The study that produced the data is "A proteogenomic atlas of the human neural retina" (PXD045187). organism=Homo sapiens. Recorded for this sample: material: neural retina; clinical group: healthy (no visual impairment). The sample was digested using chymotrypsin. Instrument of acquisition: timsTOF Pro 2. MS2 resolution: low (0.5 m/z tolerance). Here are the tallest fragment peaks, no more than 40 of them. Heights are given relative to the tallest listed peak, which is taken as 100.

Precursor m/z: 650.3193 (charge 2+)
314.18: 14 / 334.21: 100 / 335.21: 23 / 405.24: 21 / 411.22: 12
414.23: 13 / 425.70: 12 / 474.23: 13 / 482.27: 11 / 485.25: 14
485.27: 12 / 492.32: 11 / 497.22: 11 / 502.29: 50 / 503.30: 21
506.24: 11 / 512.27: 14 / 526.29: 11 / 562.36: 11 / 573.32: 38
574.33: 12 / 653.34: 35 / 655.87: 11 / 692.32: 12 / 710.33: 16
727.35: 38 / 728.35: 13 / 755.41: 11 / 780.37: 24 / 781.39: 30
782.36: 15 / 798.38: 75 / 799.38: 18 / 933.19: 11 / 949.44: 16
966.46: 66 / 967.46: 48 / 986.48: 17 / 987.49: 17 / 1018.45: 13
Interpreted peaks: y3 +PAF = 334.21 | y4 +A = 405.24 | y5 +P = 502.29 | y6 +A = 573.32 | y10 = 986.48 | b3 +GQQ = 314.18 | b4 +P = 411.22 | b5 +T = 512.27 | b7 +SQ = 727.35 | b8 +A = 798.38 | b10 +PA = 966.46 | b7-NH3 = 710.33 | b8-H2O = 780.37 | b8-NH3 = 781.39 | b10-NH3 = 949.44 | y5 13C = 503.30 | y6 13C = 574.33 | b7 13C = 728.35 | b8-NH3 13C = 782.36 | b8 13C = 799.38 | b10 13C = 967.46
Best match: GQQPTSQAPAPAF [near certain, 99%]
PTMs: none
Molecular formula: C57H86N16O19
Monoisotopic mass: 1298.6255 Da
Error: -1.1 ppm
Explained intensity: 71%
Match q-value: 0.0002
Protein: Protein TFG (TFG, Q92734)
Protein positions: 292-304
Measured neutral mass: 1298.624 Da